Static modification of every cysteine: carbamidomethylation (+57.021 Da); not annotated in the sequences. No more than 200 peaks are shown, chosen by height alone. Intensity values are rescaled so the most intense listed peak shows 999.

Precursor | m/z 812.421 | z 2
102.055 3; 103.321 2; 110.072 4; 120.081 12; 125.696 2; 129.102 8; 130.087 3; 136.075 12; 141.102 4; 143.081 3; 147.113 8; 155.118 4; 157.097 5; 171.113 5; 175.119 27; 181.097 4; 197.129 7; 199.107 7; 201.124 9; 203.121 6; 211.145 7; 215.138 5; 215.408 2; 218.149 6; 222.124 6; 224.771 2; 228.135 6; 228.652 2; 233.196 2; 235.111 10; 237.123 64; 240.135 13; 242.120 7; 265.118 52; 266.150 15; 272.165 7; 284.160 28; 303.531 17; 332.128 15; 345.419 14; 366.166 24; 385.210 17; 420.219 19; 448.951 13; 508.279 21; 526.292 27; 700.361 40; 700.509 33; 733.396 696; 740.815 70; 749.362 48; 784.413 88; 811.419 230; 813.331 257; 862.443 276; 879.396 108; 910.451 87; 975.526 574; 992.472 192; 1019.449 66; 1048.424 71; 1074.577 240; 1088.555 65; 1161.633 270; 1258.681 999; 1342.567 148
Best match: TYTPSVIEPSFGIGR
Match confidence: 0.99
Modified residues: none
Molecular formula: C74H114N18O23
Calculated mass: 1622.8304 Da
Intensity explained: 61%
Cleavages seen: 7 of 14
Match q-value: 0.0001
Protein match: Glycine--tRNA ligase (CHLRE_05g233800v5, A0A2K3DRT1)
Residues: 529-543
Species: Chlamydomonas reinhardtii
Order not fixed by the main ion series: T1-Y2, S5-V6, P9-G14
Labelled peaks: 1258.681 = y12, 733.396 = y7, 975.526 = y9, 862.443 = y8, 1161.633 = y11, 237.123 = a2, 265.118 = b2, 284.160 = PSV internal, 175.119 = y1, 366.166 = b3, 385.210 = TPSV internal, 266.150 = PSV-H2O internal, 136.075 = Y immonium, 120.081 = F immonium, 199.107 = TP internal, 228.135 = GIG internal, 171.113 = GI internal, 181.097 = TP-H2O internal, 102.055 = E immonium

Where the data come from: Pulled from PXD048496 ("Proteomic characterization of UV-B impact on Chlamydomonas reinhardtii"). The sample was taken from Chlamydomonas reinhardtii. Experimental condition: material: cells, membrane-enriched pellet; treatment: control (UV-B blocked); time: 16 h; medium: High Salt Medium. Proteins were digested with trypsin. Measured on Q Exactive HF.